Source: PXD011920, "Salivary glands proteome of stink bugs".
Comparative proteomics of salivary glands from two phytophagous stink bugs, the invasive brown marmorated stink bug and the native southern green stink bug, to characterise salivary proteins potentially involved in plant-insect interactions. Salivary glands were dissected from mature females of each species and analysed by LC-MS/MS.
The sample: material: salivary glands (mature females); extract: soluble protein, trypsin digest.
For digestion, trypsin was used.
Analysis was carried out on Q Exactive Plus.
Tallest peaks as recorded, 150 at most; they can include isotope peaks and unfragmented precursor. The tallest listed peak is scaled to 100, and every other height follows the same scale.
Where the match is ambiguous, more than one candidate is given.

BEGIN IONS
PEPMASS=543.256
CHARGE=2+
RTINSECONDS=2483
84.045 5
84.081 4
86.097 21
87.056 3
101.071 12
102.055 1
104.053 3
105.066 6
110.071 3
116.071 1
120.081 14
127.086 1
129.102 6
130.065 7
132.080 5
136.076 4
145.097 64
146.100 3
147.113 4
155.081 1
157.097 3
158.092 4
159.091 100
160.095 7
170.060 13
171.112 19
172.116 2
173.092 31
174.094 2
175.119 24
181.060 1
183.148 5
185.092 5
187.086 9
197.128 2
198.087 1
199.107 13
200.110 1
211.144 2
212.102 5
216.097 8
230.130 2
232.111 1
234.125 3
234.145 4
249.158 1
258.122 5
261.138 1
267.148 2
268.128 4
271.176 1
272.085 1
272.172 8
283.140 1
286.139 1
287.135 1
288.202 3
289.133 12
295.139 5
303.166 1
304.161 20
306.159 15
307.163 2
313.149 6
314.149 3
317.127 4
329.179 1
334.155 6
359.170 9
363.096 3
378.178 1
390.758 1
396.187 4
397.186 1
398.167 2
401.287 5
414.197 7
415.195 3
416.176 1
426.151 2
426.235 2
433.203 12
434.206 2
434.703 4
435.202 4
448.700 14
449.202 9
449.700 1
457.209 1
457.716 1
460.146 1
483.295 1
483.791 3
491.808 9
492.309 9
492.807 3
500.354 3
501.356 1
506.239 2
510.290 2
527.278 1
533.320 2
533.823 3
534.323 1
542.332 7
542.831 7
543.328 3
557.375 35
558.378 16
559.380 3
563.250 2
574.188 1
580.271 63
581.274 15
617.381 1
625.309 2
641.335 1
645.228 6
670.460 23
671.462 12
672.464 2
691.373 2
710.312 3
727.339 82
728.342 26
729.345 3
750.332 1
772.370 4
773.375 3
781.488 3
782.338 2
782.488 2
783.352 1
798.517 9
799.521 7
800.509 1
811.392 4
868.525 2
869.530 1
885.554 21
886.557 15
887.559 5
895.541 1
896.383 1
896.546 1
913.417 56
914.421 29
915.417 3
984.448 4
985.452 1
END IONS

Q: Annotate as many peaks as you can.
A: 175.119 y1 +R; 304.161 y2 +E; 433.203 y3 +E; 580.271 y4 +F; 727.339 y5 +F; 913.417 y6 +W; 457.209 y6++; 984.448 y7 +A; 173.092 b2 +TA; 359.170 b3 +W; 506.239 b4 +F; 158.092 y1-NH3; 287.135 y2-NH3; 415.195 y3-H2O; 416.176 y3-NH3; 563.250 y4-NH3; 710.312 y5-NH3; 896.383 y6-NH3; 448.700 y6-NH3++; 155.081 b2-H2O; 145.097 a2; 230.130 int AW-CO; 258.122 int AW; 306.159 int WF-CO; 334.155 int WF; 84.045 immonium E-H2O; 102.055 immonium E; 120.081 immonium F; 159.091 immonium W; 146.100 a2 isotope; 160.095 immonium W isotope; 174.094 b2 isotope; 307.163 int WF-CO isotope; 434.206 y3 isotope; 449.202 y6-NH3++ isotope; 449.700 y6-NH3++ 2nd isotope; 581.274 y4 isotope; 728.342 y5 isotope; 729.345 y5 2nd isotope; 914.421 y6 isotope; 915.417 y6 2nd isotope; 985.452 y7 isotope

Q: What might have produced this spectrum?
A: TAWFFEER, 0.99